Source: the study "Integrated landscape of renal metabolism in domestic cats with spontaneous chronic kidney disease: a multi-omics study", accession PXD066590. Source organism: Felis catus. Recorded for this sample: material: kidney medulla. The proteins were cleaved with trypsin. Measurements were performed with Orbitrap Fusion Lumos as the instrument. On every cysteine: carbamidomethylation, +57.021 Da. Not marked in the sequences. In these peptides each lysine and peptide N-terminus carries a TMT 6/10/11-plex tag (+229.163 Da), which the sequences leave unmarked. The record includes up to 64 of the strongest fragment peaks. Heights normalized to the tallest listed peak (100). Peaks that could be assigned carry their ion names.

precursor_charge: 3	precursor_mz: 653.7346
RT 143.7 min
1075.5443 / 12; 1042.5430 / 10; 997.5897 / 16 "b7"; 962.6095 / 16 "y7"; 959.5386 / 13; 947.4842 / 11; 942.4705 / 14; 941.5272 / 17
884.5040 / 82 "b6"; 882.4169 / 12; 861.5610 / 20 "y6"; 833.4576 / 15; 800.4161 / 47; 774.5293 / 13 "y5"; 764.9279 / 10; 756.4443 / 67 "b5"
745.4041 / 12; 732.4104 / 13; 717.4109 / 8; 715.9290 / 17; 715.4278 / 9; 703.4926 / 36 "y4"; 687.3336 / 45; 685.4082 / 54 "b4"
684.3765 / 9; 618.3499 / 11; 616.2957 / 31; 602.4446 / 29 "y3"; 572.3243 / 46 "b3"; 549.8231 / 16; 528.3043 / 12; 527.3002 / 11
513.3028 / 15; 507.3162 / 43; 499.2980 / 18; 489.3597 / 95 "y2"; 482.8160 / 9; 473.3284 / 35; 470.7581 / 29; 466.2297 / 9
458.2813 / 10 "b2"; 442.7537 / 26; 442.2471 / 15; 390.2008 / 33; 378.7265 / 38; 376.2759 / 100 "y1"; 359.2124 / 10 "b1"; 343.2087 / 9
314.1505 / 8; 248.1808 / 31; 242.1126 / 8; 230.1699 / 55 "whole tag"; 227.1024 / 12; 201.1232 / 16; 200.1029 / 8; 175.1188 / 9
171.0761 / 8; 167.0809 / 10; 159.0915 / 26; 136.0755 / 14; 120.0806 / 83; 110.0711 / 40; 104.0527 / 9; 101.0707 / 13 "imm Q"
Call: EVNLAQLTSATLIK (confidence 99%)
Elemental formula: C82[13C]8H157N19[15N]2O26
Calculated monoisotopic mass: 1958.1818 Da
Precursor mass error: +0.1 ppm
Share of listed intensity explained: 42%
Cleavages seen: 13 of 13
Taxon: Felis catus
Order not shown by the fragments: none